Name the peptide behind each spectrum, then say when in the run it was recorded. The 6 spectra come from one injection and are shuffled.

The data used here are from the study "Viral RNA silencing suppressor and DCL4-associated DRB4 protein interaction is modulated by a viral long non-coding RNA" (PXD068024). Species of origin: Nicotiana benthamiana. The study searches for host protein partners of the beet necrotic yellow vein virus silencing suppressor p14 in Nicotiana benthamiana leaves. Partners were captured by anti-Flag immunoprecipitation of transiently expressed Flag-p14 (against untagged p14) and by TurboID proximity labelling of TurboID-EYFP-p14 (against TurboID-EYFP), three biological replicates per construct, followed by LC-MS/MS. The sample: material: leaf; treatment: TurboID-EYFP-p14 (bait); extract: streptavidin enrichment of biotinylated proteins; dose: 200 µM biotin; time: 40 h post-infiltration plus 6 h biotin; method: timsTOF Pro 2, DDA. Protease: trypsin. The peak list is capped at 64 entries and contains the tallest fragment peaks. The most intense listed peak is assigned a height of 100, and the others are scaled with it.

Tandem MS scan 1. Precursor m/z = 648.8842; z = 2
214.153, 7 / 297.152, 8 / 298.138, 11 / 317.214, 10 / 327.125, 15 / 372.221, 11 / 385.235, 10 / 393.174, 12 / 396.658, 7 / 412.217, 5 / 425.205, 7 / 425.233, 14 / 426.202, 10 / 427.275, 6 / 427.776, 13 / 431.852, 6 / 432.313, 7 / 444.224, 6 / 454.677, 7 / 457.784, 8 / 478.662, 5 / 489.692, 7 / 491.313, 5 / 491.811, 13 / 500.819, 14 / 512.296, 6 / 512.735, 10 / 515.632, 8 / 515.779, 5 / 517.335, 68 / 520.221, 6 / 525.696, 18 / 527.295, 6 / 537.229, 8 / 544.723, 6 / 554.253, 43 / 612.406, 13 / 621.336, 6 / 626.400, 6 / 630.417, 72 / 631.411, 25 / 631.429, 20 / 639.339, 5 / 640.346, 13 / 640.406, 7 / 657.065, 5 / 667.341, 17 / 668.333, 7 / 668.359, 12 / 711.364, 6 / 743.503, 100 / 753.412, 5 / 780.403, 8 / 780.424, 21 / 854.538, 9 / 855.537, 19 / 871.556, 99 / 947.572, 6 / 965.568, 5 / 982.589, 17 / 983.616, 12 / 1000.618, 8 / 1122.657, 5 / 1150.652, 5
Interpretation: [Gln->pyro-Glu]-QVSQQILSLAVK
Est. probability: 99%
Competing matches: none close
Ions assigned:
743.503	y7
871.556	y8
630.417	y6
517.335	y5
554.253	b5
780.424	b7
982.589	y9-NH3
667.341	b6
612.406	y6-H2O
427.776	y8-NH3++
298.138	b3
317.214	y3
426.202	b4
854.538	y8-NH3
537.229	b5-NH3
427.275	y8-H2O++
1150.652	b11
491.313	y9-H2O++
1122.657	a11
tR = 42.3 min

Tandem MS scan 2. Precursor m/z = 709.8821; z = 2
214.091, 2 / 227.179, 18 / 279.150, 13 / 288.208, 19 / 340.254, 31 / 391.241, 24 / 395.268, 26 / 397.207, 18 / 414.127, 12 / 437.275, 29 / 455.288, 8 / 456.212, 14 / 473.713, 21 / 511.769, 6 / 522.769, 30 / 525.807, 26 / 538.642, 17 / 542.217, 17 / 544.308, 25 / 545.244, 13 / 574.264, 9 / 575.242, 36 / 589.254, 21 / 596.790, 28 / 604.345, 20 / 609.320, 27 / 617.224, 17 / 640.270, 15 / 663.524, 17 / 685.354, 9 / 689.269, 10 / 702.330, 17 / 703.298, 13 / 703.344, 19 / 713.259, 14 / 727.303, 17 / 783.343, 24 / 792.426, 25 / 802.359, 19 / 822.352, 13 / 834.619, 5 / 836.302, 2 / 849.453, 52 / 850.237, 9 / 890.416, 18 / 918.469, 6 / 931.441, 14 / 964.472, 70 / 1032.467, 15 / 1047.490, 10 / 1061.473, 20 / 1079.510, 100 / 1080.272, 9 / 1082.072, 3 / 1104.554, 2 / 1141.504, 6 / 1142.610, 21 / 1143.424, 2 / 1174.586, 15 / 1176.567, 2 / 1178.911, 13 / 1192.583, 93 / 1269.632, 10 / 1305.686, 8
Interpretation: ILLDDGTSNVLMK
Est. probability: 99%
Competing matches: none close
Ions assigned:
1079.510	y10
1192.583	y11
964.472	y9
849.453	y8
340.254	b3
437.275	b4-H2O
596.790	y11++
609.320	b6-H2O
792.426	y7
391.241	y3
1061.473	y10-H2O
604.345	y5
227.179	b2
1174.586	y11-H2O
455.288	b4
1305.686	y12
tR = 31.3 min

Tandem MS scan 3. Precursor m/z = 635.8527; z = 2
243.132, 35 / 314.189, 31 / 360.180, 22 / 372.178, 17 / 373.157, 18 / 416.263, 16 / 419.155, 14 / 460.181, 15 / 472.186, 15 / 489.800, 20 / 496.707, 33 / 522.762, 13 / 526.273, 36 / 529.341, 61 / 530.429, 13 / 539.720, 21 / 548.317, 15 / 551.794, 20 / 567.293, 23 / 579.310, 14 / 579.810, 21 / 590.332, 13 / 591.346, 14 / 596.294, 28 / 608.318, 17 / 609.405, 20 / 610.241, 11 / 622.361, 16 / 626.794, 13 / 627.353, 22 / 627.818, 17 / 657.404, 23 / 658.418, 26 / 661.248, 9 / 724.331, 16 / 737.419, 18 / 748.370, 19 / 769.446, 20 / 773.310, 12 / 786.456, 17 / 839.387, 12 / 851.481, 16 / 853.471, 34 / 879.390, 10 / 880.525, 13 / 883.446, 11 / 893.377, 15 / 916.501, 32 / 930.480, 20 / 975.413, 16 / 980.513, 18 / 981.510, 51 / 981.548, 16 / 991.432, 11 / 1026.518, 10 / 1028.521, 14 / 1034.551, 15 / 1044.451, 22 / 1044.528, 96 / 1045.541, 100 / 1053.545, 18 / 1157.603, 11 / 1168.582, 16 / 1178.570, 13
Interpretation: IIEEEQLQLR
Est. probability: 99%
Competing matches: none close
Ions assigned:
1044.528	y8
529.341	y4
596.294	b5-H2O
657.404	y5
372.178	int(IEE)
786.456	y6
416.263	y3
579.310	y9++
522.762	y8++
1157.603	y9
1026.518	y8-H2O
tR = 21.6 min

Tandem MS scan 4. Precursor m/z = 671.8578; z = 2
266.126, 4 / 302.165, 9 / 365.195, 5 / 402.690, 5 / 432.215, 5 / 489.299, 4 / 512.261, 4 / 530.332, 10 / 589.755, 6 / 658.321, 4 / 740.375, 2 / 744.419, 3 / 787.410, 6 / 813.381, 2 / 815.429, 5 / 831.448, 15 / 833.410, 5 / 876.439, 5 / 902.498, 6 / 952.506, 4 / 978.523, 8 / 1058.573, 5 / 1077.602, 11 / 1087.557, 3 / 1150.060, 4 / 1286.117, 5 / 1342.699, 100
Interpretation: HQVFSVDLLER
Est. probability: 99%
Competing matches: none close
Ions assigned:
831.448	y7
1077.602	y9
530.332	y4
978.523	y8
365.195	b3
266.126	b2
512.261	b4
744.419	y6
813.381	b7
tR = 30.8 min

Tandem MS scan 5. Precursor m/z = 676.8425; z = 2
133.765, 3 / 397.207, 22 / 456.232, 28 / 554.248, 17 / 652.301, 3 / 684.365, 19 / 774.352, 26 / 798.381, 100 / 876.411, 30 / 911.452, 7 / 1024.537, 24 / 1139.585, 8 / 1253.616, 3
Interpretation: VNDLLEDLHER
Est. probability: 99%
Competing matches: none close
Ions assigned:
798.381	y6
456.232	y7++
1024.537	y8
684.365	b6
1139.585	y9
911.452	y7
652.301	y5-NH3
1253.616	y10
tR = 24.1 min

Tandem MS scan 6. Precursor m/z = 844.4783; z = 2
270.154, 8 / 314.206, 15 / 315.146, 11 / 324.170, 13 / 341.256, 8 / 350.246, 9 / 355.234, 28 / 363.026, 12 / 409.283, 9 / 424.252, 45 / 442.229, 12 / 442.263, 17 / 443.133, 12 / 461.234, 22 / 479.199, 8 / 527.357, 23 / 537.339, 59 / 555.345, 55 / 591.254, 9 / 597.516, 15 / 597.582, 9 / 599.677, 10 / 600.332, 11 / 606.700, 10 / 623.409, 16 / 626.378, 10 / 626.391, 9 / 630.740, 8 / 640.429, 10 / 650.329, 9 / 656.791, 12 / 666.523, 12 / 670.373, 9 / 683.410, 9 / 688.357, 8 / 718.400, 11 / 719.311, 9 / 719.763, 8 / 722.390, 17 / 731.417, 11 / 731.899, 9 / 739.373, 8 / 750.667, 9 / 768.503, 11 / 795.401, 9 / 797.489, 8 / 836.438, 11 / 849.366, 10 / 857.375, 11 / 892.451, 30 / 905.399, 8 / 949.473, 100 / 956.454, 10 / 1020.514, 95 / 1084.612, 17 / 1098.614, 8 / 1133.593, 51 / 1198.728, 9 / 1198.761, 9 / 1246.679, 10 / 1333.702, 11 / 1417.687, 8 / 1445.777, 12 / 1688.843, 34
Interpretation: IIQSLIAGGFVQDAQK
Est. probability: 99%
Competing matches: none close
Ions assigned:
949.473	y9
1020.514	y10
537.339	b5-H2O
555.345	b5
1133.593	y11
424.252	b4-H2O
892.451	y8
355.234	b3
527.357	a5
461.234	y4
722.390	y14-H2O++
442.263	b4
314.206	int(SLI)
1333.702	y13
1246.679	y12
688.357	y6
tR = 35.2 min